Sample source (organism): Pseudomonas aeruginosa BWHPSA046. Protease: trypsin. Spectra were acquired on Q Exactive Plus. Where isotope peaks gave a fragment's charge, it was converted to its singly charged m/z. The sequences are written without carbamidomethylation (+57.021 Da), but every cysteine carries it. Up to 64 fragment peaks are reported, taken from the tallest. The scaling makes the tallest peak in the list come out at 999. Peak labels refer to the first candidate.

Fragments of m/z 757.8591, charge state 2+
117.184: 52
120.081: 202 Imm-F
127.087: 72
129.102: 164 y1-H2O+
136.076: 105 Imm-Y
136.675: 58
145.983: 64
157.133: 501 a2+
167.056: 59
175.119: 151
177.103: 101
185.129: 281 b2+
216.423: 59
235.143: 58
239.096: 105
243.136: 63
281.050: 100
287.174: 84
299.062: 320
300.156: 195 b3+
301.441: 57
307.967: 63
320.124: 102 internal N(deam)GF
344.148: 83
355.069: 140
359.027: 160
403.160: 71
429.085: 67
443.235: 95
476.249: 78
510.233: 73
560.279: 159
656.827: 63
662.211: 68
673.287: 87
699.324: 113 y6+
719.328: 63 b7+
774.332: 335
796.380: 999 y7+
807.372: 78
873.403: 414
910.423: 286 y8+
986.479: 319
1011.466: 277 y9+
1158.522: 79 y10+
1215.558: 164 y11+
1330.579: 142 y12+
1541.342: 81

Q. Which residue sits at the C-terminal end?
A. It is lysine (K).

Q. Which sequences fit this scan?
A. ALN(deam)GFTNPSTNSYK
Confidence in the match: very strong, 99%